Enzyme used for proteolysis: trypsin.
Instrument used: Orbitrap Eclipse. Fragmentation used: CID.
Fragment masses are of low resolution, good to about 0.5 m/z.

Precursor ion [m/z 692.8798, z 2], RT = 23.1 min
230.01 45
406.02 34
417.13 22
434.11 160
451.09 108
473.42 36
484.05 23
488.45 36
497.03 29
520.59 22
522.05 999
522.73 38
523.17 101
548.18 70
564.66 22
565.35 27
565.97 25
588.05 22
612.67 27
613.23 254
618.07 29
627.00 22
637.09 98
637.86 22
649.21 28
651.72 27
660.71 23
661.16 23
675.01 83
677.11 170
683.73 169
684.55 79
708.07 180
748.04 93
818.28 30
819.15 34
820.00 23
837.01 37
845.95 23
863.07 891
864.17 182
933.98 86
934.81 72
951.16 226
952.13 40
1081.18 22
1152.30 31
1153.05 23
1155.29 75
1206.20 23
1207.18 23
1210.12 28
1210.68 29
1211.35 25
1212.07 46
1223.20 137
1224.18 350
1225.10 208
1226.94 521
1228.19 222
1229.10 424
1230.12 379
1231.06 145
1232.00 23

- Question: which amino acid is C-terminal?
  Lysine (K).

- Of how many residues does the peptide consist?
  Residue count: 7.

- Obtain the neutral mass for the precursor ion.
  Take the m/z, subtract 1.00728, multiply what remains by 2, and you get 1383.745 Da.

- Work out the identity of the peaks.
  451.09 [y1]; 522.05 [y2]; 637.09 [y3]; 708.07 [y4]; 951.16 [y6]; 434.11 [b1]; 548.18 [b2]; 677.11 [b3]; 748.04 [b4]; 863.07 [b5]; 933.98 [b6]; 819.15 [y5-H2O]; 845.95 [b5-NH3]; 406.02 [a1]; 683.73 [precursor-H2O^2+]; 820.00 [y5-H2O 13C]; 864.17 [b5 13C]; 952.13 [y6 13C]

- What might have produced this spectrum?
  - [TMTpro]-ENEADAK[TMTpro]: very strong, 99%

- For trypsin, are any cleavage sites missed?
  None.

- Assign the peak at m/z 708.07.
  m/z 708.07 is identified as y4, representing the last 4 residues (ADAK), charge 1+.

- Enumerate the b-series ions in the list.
  b1, b2, b3, b4, b5 and b6.